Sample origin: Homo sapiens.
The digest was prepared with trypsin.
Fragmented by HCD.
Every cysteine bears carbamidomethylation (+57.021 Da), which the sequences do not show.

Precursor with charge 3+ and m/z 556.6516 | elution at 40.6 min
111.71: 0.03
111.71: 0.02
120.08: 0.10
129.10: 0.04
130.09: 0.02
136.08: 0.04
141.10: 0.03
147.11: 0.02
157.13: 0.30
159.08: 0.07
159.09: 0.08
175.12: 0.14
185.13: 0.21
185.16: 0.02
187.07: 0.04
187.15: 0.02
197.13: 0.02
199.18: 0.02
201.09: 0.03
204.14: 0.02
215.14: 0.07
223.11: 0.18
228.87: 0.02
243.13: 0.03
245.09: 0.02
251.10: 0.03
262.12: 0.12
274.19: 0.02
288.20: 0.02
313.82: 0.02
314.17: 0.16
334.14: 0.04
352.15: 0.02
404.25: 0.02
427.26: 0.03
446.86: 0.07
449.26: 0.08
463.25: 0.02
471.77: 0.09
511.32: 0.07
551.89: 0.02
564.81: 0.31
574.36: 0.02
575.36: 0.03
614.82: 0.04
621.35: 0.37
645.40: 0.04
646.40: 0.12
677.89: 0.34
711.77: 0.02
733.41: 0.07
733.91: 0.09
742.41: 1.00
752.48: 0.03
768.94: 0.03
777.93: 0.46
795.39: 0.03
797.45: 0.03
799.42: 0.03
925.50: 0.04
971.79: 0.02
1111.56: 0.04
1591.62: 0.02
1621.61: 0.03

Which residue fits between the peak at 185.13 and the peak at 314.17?
The gap comes to 129.04. The residue that fits is glutamate (E), residue mass 129.04.

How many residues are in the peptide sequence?
It contains 13 residues.

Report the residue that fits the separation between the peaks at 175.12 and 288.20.
Between the peaks lies a gap of 113.08, matching leucine or isoleucine (L/I), for which the residue mass is 113.08.

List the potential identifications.
LAEIIWQNRQQIR
Reliability: near certain, 99%

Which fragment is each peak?
157.13 = a2; 159.09 = immonium W; 175.12 = y1; 185.13 = b2; 201.09 = int(AE); 215.14 = int(EI-CO); 243.13 = int(EI); 288.20 = y2; 314.17 = b3; 427.26 = b4; 471.77 = y7 2+; 564.81 = y8 2+; 621.35 = y9 2+; 677.89 = y10 2+; 733.41 = y11-H2O 2+; 733.91 = y11-NH3 2+; 742.41 = y11 2+; 777.93 = y12 2+; 797.45 = y6-NH3; 925.50 = y7-NH3

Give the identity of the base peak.
The peak at m/z 742.41 comes from y11 2+, that is, the last 11 residues (EIIWQNRQQIR), charge 2+.

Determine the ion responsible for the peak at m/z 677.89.
m/z 677.89, ion y10 2+, the last 10 residues (IIWQNRQQIR), charge 2+.

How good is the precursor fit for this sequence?
Theory gives m/z 556.6495; the error is then +3.7 ppm.

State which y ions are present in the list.
y1, y2, y7, y8, y9, y10, y11 and y12.